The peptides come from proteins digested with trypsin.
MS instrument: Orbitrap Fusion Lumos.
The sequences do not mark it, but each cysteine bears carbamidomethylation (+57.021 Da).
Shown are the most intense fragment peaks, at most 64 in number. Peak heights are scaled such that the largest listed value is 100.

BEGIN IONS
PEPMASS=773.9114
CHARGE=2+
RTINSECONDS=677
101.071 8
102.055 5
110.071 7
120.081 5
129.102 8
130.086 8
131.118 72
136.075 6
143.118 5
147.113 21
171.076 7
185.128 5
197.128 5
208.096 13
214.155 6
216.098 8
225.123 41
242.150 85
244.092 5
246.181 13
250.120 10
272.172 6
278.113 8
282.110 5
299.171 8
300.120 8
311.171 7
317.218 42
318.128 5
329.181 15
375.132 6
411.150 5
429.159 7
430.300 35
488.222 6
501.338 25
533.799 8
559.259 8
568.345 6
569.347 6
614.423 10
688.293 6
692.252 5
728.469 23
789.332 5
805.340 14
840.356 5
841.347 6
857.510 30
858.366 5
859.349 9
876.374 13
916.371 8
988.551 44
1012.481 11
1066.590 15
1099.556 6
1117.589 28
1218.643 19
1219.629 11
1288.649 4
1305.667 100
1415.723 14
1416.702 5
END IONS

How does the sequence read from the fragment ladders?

From precursor m/z 773.9114 and charge 2+, the neutral mass comes to 1545.808 Da.

The y series goes from the C-terminus, and its starting value is water plus a proton (19.018):
y1 147.113: +128.095 = K
y2 246.181: +99.068 = V
y3 317.218: +71.037 = A
y4 430.300: +113.082 = L/I
y5 501.338: +71.038 = A
y6 614.423: +113.085 = L/I
y7 728.469: +114.046 = N
y8 857.510: +129.041 = E
y9 988.551: +131.041 = M
y10 1117.589: +129.038 = E
y11 1218.643: +101.054 = T
y12 1305.667: +87.024 = S
Subtracting the last y ion from MH+: 241.15 = a gap that may be L/I + Q (this step gives no order)

Starting from a proton (1.007), the b series reads from the N-terminus:
b2 242.150: +241.143 = a gap that may be L/I + Q (this step gives no order)
b3 329.181: +87.031 = S

Combined: [gap 241.143]STEMENLALAVK. These steps give only the mass of each gap. L is written for L/I.

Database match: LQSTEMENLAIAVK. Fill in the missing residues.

- LQ: calculated 241.143, observed 241.143
Peptide mass: 1545.807 Da (calculated).

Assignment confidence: 99%
Fragment annotation: 101.071 imm Q | 102.055 imm E | 129.102 y1-H2O | 130.086 y1-NH3 | 147.113 y1 | 185.128 internal-LA | 214.155 a2 | 216.098 internal-QS | 225.123 b2-NH3 | 242.150 b2 | 244.092 internal-EN | 246.181 y2 | 299.171 internal-NLA | 300.120 internal-STE-H2O | 311.171 b3-H2O | 317.218 y3 | 318.128 internal-STE | 329.181 b3 | 375.132 internal-MEN | 430.300 y4 | 501.338 y5 | 614.423 y6 | 728.469 y7 | 857.510 y8 | 916.371 b8-NH3 | 988.551 y9 | 1117.589 y10 | 1218.643 y11 | 1288.649 y12-NH3 | 1305.667 y12 | 1415.723 y13-H2O | 1416.702 y13-NH3